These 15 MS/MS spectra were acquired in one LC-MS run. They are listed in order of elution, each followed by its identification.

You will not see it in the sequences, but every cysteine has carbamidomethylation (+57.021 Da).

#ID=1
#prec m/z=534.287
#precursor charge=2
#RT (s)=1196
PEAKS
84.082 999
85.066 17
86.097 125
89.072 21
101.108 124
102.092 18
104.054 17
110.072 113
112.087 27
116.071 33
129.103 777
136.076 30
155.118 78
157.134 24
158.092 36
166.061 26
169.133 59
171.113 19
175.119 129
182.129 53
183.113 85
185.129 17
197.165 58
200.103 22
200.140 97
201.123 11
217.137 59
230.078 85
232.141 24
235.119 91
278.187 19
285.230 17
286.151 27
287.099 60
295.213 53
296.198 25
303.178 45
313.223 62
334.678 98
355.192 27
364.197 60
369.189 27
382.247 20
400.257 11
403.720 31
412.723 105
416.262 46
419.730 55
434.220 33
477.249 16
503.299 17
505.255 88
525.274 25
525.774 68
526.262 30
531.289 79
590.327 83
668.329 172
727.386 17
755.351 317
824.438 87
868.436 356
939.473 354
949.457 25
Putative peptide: KALSYAMQR [99%]
Mods: none | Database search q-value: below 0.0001
Fragment assignments: K-NH3 immonium at 84.082, L/I immonium at 86.097, a1 at 101.108, M immonium at 104.054, R-NH3 immonium at 112.087, Y immonium at 136.076, internal AL-CO at 157.134, y1-NH3 at 158.092, y1 at 175.119, b2-H2O at 182.129, b2-NH3 at 183.113, internal AL at 185.129, b2 at 200.140, internal LS at 201.123, a3 at 285.230, y2-NH3 at 286.151, b3-H2O at 295.213, b3-NH3 at 296.198, y2 at 303.178, b3 at 313.223, b4-H2O at 382.247, b4 at 400.257, y3 at 434.220, y4 at 505.255, p-NH3++ at 525.774, y6 at 755.351, y7 at 868.436, y8 at 939.473

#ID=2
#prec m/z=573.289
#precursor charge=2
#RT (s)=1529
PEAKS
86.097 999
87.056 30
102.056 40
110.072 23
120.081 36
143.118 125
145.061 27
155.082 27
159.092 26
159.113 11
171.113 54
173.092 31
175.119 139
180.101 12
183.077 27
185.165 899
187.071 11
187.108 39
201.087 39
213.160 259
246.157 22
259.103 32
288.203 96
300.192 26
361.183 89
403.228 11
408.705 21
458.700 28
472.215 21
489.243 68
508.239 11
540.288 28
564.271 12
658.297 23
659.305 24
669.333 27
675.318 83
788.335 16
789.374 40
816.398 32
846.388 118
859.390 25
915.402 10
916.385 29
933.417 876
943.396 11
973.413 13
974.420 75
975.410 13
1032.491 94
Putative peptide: IVSGNWQGER [99%]
Mods: none | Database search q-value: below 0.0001 | Protein's organism: Paracoccus denitrificans
Fragment assignments: L/I immonium at 86.097, N immonium at 87.056, E immonium at 102.056, internal SG at 145.061, W immonium at 159.092, internal VS-CO at 159.113, y1 at 175.119, a2 at 185.165, internal GE at 187.071, internal VS at 187.108, b2 at 213.160, internal SGN at 259.103, b3 at 300.192, y3 at 361.183, y8-NH3++ at 458.700, y4-NH3 at 472.215, y4 at 489.243, y9-NH3++ at 508.239, y5-NH3 at 658.297, y5 at 675.318, y7 at 846.388, y8-H2O at 915.402, y8-NH3 at 916.385, y8 at 933.417, y9 at 1032.491

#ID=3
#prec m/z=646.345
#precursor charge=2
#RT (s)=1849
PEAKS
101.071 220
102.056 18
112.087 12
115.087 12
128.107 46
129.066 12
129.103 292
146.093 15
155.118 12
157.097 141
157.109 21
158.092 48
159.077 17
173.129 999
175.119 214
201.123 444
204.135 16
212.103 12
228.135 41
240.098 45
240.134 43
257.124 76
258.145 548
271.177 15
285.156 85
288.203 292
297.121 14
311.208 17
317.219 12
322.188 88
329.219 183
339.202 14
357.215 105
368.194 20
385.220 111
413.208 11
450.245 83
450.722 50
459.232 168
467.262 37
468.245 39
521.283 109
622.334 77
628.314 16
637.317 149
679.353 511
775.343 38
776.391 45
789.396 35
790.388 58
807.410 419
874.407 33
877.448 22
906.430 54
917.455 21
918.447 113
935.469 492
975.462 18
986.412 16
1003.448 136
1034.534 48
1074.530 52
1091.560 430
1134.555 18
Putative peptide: TVGVQQGTAQFR [90%]
Mods: none | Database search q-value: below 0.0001 | Protein's organism: Paracoccus denitrificans
Fragment assignments: Q immonium at 101.071, R-NH3 immonium at 112.087, internal VG-CO at 129.103, internal VG at 157.097, y1-H2O at 157.109, y1-NH3 at 158.092, internal GT at 159.077, a2 at 173.129, y1 at 175.119, b2 at 201.123, internal VQ at 228.135, b3-H2O at 240.134, internal QQ at 257.124, b3 at 258.145, internal GVQ at 285.156, y2 at 322.188, a4 at 329.219, b4-H2O at 339.202, b4 at 357.215, y3 at 450.245, y8-H2O++ at 459.232, b5-H2O at 467.262, y4 at 521.283, y5 at 622.334, y6 at 679.353, y7-H2O at 789.396, y7-NH3 at 790.388, y7 at 807.410, y8-H2O at 917.455, y8-NH3 at 918.447, y8 at 935.469, y9 at 1034.534, y10-NH3 at 1074.530, y10 at 1091.560

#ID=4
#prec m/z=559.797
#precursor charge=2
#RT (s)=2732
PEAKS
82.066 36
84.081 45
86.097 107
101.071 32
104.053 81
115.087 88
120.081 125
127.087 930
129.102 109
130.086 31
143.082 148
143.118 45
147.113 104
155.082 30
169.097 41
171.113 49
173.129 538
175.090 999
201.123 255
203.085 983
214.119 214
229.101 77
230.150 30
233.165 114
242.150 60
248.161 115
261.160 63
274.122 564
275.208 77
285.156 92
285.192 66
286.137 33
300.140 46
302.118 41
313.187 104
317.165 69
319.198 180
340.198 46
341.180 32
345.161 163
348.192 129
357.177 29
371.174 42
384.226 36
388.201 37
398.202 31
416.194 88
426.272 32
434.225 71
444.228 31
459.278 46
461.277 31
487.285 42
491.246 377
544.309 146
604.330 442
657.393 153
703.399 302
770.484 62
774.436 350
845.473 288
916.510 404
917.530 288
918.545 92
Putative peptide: AMAAAVLGDATK [99%]
Mods: none | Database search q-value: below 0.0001 | Protein's organism: Paracoccus denitrificans
Fragment assignments: K-NH3 immonium at 84.081, L/I immonium at 86.097, M immonium at 104.053, internal AA-CO at 115.087, y1-H2O at 129.102, y1-NH3 at 130.086, internal AA at 143.082, internal AV-CO at 143.118, y1 at 147.113, internal AV at 171.113, a2 at 175.090, b2 at 203.085, internal AAA at 214.119, y2-H2O at 230.150, internal AAV at 242.150, y2 at 248.161, b3 at 274.122, internal AAAV at 313.187, a4 at 317.165, y3 at 319.198, b4 at 345.161, internal LGDA at 357.177, a5 at 388.201, b5 at 416.194, y4 at 434.225, y5 at 491.246, y6 at 604.330, y7 at 703.399, y8 at 774.436, y9 at 845.473, y10 at 916.510
Likely co-fragmented peptide: TVFIIGPDKK (2+, m/z 559.34): b2 at 201.123, y2 at 275.208, b3 at 348.192, b4 at 461.277, y4 at 487.285, y5 at 544.309, y6 at 657.393

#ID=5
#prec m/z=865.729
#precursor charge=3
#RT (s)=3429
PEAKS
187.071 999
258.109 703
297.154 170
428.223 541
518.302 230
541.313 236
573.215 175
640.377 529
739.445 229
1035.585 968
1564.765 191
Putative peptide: DAAEGEVCQAANDNDPAQVVISGHK [90%]
Mods: only the fixed ones | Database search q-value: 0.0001 | Protein's organism: Paracoccus denitrificans
Fragment assignments: b2 at 187.071, b3 at 258.109, internal PAQ at 297.154, y4 at 428.223, y10++ at 518.302, y5 at 541.313, b6 at 573.215, y6 at 640.377, y7 at 739.445, y10 at 1035.585, y15 at 1564.765

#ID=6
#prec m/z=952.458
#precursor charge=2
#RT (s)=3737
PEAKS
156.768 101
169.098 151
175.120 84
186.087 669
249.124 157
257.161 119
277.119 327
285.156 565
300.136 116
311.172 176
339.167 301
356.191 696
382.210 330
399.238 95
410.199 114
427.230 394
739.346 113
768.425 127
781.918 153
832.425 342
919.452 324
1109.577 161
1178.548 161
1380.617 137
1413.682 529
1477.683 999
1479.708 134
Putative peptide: ANVAAPAMMQSPM(ox)LDAAAK [90%]
Mods: oxidation on M13 | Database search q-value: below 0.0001 | Protein's organism: Paracoccus denitrificans
Fragment assignments: internal AP at 169.098, b2 at 186.087, a3 at 257.161, b3 at 285.156, internal PAM at 300.136, internal AAPA at 311.172, b4-NH3 at 339.167, b4 at 356.191, a5 at 399.238, b5-NH3 at 410.199, b5 at 427.230, y14++ at 739.346, y8-CH4SO at 768.425, y8 at 832.425, y9 at 919.452, y11 at 1178.548, y13 at 1380.617, y14-CH4SO at 1413.682, y14 at 1477.683

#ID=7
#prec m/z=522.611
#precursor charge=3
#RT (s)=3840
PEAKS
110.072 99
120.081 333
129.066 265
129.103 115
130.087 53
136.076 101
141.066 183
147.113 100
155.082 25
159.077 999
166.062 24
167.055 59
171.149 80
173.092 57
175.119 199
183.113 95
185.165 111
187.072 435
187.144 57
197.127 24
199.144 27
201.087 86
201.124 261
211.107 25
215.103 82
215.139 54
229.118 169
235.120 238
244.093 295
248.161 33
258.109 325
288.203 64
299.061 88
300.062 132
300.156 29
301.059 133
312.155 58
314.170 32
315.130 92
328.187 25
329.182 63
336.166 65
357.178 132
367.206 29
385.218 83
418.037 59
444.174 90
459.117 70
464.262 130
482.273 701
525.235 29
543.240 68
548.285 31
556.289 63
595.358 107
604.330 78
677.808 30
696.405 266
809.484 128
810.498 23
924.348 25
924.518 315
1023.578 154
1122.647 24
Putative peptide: DAGAEVVDITLPHTK [99%]
Mods: none | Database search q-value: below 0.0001 | Protein's organism: Paracoccus denitrificans
Fragment assignments: H immonium at 110.072, internal AG at 129.066, y1-H2O at 129.103, y1-NH3 at 130.087, y1 at 147.113, a2 at 159.077, internal VV-CO at 171.149, internal AE-CO at 173.092, b2 at 187.072, internal IT-CO at 187.144, internal IT-H2O at 197.127, internal VV at 199.144, internal AE at 201.087, internal EV-CO at 201.124, internal EV-H2O at 211.107, internal VD at 215.103, internal IT at 215.139, internal EV at 229.118, internal PH at 235.120, b3 at 244.093, y2 at 248.161, internal GAE at 258.109, internal AEV at 300.156, internal VVD at 314.170, b4 at 315.130, internal EVV at 328.187, internal PHT at 336.166, internal GAEV at 357.178, y3-H2O at 367.206, y3 at 385.218, b5 at 444.174, y4-H2O at 464.262, y4 at 482.273, b6-H2O at 525.235, b6 at 543.240, y5 at 595.358, y6 at 696.405, y7 at 809.484, y8 at 924.518, y9 at 1023.578, y10 at 1122.647

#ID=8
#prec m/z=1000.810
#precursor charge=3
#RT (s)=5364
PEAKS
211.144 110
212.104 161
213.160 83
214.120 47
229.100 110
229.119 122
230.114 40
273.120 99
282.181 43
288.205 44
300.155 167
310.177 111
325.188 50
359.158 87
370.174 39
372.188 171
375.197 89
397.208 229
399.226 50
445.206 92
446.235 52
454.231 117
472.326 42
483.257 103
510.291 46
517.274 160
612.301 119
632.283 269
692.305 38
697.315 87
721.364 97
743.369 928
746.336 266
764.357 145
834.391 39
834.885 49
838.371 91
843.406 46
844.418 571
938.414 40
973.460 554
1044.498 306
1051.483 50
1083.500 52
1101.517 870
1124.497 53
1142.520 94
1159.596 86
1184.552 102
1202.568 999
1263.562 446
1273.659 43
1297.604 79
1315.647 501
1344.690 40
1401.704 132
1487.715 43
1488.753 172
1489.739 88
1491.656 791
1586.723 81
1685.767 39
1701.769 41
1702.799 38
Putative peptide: GTPNLENETWTASANVITGAETPEAAAER [99%]
Mods: none | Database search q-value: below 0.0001 | Protein's organism: Paracoccus denitrificans
Fragment assignments: internal PN at 212.104, internal VI at 213.160, internal NV at 214.120, internal ASA at 230.114, internal SAN at 273.120, internal PNL at 325.188, internal TGAE at 359.158, b4 at 370.174, y7++ at 372.188, y3 at 375.197, y4 at 446.235, internal PNLE at 454.231, b5 at 483.257, y5 at 517.274, b6 at 612.301, internal PNLENE at 697.315, y7 at 743.369, y8 at 844.418, b9-H2O at 938.414, y9 at 973.460, y10 at 1044.498, y11-H2O at 1083.500, y11 at 1101.517, b10-H2O at 1124.497, b10 at 1142.520, y12-H2O at 1184.552, y12 at 1202.568, y13 at 1315.647, b15 at 1586.723, b16 at 1685.767

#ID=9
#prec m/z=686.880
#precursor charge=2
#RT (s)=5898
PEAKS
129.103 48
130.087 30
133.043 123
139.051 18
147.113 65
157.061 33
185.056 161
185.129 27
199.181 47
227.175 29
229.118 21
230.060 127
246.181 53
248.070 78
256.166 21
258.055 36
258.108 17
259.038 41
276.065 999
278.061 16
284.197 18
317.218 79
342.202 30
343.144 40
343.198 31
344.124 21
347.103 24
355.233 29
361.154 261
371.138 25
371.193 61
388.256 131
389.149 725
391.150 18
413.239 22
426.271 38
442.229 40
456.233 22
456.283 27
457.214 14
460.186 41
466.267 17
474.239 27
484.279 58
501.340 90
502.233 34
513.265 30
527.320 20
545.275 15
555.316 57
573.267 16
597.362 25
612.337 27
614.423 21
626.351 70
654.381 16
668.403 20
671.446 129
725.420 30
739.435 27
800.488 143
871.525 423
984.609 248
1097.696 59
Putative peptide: CDIIAEGIIAAVK [99%]
Mods: only the fixed ones | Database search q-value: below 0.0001 | Protein's organism: Paracoccus denitrificans
Fragment assignments: y1-H2O at 129.103, y1-NH3 at 130.087, a1 at 133.043, y1 at 147.113, internal IA at 185.129, internal II-CO at 199.181, internal II at 227.175, internal DI at 229.118, y2 at 246.181, a2 at 248.070, internal IAA at 256.166, b2-H2O at 258.055, internal AEG at 258.108, b2 at 276.065, internal GII at 284.197, y3 at 317.218, internal DII at 342.202, internal GIIA at 355.233, a3 at 361.154, b3-H2O at 371.138, internal IAEG at 371.193, y4 at 388.256, b3 at 389.149, internal DIIA at 413.239, a4 at 474.239, y5 at 501.340, b4 at 502.233, a5 at 545.275, b5 at 573.267, y6 at 614.423, y7 at 671.446, y8 at 800.488, y9 at 871.525, y10 at 984.609, y11 at 1097.696

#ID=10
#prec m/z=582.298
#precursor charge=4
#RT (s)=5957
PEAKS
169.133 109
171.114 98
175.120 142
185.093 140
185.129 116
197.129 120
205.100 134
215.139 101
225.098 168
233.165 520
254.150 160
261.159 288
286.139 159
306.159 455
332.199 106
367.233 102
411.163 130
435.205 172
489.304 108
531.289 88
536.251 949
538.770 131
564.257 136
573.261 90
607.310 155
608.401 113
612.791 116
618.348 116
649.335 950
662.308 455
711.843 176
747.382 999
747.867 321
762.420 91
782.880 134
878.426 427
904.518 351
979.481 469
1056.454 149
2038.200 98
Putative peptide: HSGEPYFTHPVAVAAILTEMR [99%]
Mods: none | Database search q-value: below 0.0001 | Protein's organism: Paracoccus denitrificans
Fragment assignments: internal PV-CO at 169.133, internal VA at 171.114, y1 at 175.120, internal AI at 185.129, internal PV at 197.129, internal LT at 215.139, b2 at 225.098, y2 at 306.159, internal PVAV at 367.233, b4 at 411.163, y3 at 435.205, y4 at 536.251, y5 at 649.335, b12++ at 662.308, b13++ at 711.843, y6 at 762.420, b15++ at 782.880, b9 at 1056.454

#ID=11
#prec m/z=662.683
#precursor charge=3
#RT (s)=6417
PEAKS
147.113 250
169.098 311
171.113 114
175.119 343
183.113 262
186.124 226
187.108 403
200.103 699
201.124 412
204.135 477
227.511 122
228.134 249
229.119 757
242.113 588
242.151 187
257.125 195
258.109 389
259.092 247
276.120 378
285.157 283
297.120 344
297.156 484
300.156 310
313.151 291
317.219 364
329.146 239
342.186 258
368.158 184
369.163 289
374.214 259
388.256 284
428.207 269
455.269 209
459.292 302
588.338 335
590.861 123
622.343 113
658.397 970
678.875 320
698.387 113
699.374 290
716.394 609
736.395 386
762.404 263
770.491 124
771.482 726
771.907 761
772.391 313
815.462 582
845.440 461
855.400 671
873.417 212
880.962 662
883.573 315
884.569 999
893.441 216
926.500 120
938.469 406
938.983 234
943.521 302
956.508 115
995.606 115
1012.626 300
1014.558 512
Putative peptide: IGAQAMEATVAQVQEALQK [99%]
Mods: none | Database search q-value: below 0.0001 | Protein's organism: Paracoccus denitrificans
Fragment assignments: y1 at 147.113, b2 at 171.113, b3 at 242.151, internal GAQ at 257.125, internal QEA at 329.146, y3 at 388.256, y4 at 459.292, y5 at 588.338, y6-H2O at 698.387, y6-NH3 at 699.374, y6 at 716.394, y7 at 815.462, b9-H2O at 855.400, b9 at 873.417, y8-NH3 at 926.500, y8 at 943.521, y9 at 1014.558
Likely co-fragmented peptide: SGPAQLLPMLIGK (2+, m/z 662.89): y2 at 204.135, b3 at 242.113, b4 at 313.151, y3 at 317.219, y6 at 658.397, y7 at 771.482, y8 at 884.569, y9 at 1012.626

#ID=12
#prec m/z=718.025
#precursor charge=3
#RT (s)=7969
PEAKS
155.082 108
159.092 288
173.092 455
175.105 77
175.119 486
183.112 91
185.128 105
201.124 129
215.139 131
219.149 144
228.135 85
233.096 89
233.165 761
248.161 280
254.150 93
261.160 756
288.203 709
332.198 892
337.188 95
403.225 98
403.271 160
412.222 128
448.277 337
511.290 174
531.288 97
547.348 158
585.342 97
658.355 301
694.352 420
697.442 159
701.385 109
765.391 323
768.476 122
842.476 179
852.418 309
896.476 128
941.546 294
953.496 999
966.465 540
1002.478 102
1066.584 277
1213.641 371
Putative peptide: TALTSQVWDALNSAYQDLR [99%]
Mods: none | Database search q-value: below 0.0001 | Protein's organism: Paracoccus denitrificans
Fragment assignments: b2-H2O at 155.082, W immonium at 159.092, b2 at 173.092, y1 at 175.119, y2 at 288.203, y4 at 531.288, y5 at 694.352, b7 at 701.385, y6 at 765.391, y7 at 852.418, y8 at 966.465
Likely co-fragmented peptide: IFAVPGVTGVFLGSDFVTVTK (3+, m/z 718.73): y2 at 248.161, b2 at 261.160, b3 at 332.198, y4 at 448.277, y5 at 547.348, b6 at 585.342, b9 at 842.476, y8 at 896.476, b10 at 941.546, y9 at 953.496, y10 at 1066.584, y11 at 1213.641

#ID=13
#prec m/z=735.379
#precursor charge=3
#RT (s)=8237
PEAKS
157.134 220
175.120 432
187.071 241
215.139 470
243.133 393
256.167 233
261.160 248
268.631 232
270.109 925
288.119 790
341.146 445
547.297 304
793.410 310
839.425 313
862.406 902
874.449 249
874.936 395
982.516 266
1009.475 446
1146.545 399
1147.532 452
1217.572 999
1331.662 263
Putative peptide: ADTAFLAALIAHFGEEPFQR [90%]
Mods: none | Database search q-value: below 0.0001 | Protein's organism: Paracoccus denitrificans
Fragment assignments: y1 at 175.120, b2 at 187.071, internal LAA at 256.167, internal FL at 261.160, b3-H2O at 270.109, b3 at 288.119, b4-H2O at 341.146, y4 at 547.297, y14++ at 793.410, y7 at 862.406, y8 at 1009.475, y10 at 1217.572

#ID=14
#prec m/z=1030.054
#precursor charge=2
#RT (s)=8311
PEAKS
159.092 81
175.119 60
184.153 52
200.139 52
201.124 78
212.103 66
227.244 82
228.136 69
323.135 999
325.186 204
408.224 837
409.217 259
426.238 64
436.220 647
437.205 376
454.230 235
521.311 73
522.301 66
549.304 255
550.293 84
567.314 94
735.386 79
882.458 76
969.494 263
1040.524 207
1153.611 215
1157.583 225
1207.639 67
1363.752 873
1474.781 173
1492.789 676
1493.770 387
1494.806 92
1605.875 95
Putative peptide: EPNLIEPLLASFTETTGVK [90%]
Mods: none | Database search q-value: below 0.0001 | Protein's organism: Paracoccus denitrificans
Fragment assignments: internal NL-CO at 200.139, internal PN at 212.103, internal NL at 228.136, b3-H2O at 323.135, internal PNL at 325.186, a4 at 426.238, b4-H2O at 436.220, b4-NH3 at 437.205, b4 at 454.230, b5-H2O at 549.304, b5-NH3 at 550.293, b5 at 567.314, y7 at 735.386, y8 at 882.458, y9 at 969.494, y10 at 1040.524, y11 at 1153.611, y13 at 1363.752, y14-H2O at 1474.781, y14 at 1492.789, y15 at 1605.875

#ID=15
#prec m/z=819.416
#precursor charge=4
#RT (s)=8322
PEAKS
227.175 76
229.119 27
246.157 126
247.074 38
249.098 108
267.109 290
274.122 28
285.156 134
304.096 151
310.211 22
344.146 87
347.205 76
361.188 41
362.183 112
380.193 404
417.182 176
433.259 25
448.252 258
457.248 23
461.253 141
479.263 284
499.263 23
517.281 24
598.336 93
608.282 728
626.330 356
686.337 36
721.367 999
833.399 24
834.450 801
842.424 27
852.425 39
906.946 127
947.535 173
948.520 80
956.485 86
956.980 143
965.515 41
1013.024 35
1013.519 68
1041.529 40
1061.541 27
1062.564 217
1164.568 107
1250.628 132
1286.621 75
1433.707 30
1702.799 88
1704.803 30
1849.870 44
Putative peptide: EHIVFPEINFDKVDEVLGMDIIICTTAR [99%]
Mods: only the fixed ones | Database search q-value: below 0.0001 | Protein's organism: Paracoccus denitrificans
Fragment assignments: internal II at 227.175, internal EV at 229.119, y2 at 246.157, internal MD at 247.074, b2-H2O at 249.098, b2 at 267.109, internal IC at 274.122, internal GMD at 304.096, internal VDE at 344.146, y3 at 347.205, y6++ at 361.188, b3-H2O at 362.183, b3 at 380.193, internal LGMD at 417.182, y4 at 448.252, b4-H2O at 461.253, b4 at 479.263, a5 at 598.336, y5 at 608.282, b5 at 626.330, y6 at 721.367, y7 at 834.450, b14++ at 842.424, b7 at 852.425, b15++ at 906.946, y8 at 947.535, b16++ at 956.485, b16++ 13C at 956.980, b8 at 965.515, b17++ at 1013.024, b17++ 13C at 1013.519, b18++ at 1041.529, b9-H2O at 1061.541, y9 at 1062.564, b20++ at 1164.568, y11 at 1250.628

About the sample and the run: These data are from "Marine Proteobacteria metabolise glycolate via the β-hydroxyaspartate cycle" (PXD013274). The sample was sourced from Paracoccus denitrificans PD1222. Experimental condition: strain: PD1222; material: cells; time: mid-exponential phase; extract: SDS lysate, tryptic peptides (SP3). The proteins underwent trypsin digestion. Measurements were performed with Q Exactive as the instrument.